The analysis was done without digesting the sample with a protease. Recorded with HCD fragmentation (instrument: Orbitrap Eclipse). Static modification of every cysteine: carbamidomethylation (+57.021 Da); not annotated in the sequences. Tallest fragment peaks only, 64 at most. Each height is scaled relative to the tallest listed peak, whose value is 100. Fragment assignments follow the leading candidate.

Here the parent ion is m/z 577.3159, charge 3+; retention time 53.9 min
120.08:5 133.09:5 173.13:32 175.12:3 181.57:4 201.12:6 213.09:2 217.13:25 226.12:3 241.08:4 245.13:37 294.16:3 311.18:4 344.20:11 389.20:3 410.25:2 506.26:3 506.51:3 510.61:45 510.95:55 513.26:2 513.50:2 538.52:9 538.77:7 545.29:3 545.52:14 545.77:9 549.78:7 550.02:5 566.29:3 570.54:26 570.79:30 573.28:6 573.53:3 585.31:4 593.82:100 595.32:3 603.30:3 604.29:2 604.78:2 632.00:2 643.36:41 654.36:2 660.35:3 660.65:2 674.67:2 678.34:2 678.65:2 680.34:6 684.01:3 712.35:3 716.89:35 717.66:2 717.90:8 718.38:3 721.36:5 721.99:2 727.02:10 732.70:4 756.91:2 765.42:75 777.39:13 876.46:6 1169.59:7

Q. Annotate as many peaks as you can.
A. 175.12 -> y1 +R, 680.34 -> y6, 777.39 -> y7 +P, 389.20 -> y7²⁺, 876.46 -> y8 +V, 545.29 -> y10²⁺ +GR, 593.82 -> y11²⁺ +P, 643.36 -> y12²⁺ +V, 716.89 -> y13²⁺ +F, 765.42 -> y14²⁺ +P, 510.61 -> y14³⁺, 201.12 -> b2 +SL, 245.13 -> y2-NH3, 585.31 -> y11-NH3²⁺, 756.91 -> y14-NH3²⁺, 173.13 -> a2, 311.18 -> int(PGR), 344.20 -> int(PFV), 410.25 -> int(VPGR), 120.08 -> imm(F), 510.95 -> y14³⁺ iso1

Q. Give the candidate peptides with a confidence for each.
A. SLPFVPGRVPPSSFSR
Certainty: very strong